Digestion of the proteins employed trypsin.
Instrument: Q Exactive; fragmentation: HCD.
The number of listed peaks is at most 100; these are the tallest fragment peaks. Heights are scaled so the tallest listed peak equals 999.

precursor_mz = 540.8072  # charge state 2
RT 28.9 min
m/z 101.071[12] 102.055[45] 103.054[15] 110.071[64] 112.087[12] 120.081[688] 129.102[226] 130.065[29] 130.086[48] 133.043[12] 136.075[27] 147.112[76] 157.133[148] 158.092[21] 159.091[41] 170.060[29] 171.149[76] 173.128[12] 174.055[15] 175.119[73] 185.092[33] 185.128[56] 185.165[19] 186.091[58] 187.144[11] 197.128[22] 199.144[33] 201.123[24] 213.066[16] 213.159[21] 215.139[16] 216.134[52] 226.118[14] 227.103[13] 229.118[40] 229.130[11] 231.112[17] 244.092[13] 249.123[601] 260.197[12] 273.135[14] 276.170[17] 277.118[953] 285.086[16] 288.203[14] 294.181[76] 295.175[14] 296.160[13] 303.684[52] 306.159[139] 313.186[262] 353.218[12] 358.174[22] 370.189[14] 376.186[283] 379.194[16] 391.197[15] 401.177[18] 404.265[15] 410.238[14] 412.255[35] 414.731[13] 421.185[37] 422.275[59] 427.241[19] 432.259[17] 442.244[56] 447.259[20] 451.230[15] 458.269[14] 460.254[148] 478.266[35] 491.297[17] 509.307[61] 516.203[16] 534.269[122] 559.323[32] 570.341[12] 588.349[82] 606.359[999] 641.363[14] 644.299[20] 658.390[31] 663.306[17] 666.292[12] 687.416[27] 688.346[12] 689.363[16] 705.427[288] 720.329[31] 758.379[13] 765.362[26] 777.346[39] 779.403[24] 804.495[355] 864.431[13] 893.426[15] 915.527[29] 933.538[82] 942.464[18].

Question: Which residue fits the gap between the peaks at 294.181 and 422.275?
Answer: For a gap of 128.094, the match is lysine (K), with residue mass 128.095.

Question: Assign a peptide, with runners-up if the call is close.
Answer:
1. FEVVPSKFK	99%

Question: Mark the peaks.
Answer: 147.11 is y1; 294.18 is y2; 422.28 is y3; 509.31 is y4; 606.36 is y5; 303.68 is y5(2+); 705.43 is y6; 353.22 is y6(2+); 804.50 is y7; 933.54 is y8; 277.12 is b2; 376.19 is b3; 129.10 is y1-18; 130.09 is y1-17; 276.17 is y2-18; 404.27 is y3-18; 491.30 is y4-18; 588.35 is y5-18; 687.42 is y6-18; 915.53 is y8-18; 458.27 is y8-18(2+); 358.17 is b3-18; 249.12 is a2; 171.15 is int(VV-28); 185.09 is int(PS); 197.13 is int(VP); 199.14 is int(VV); 201.12 is int(EV-28); 216.13 is int(SK); 229.12 is int(EV); 295.18 is int(PSK-18); 313.19 is int(PSK); 412.26 is int(VPSK); 460.25 is int(PSKF); 102.06 is immonium E; 120.08 is immonium F
Looks chimeric with: REDDKLVVEC[Carbamidomethyl]VMK, 3+, precursor 540.94. Ions: 401.18 is b3; 516.20 is b4; 644.30 is b5; 666.29 is y5; 765.36 is y6; 864.43 is y7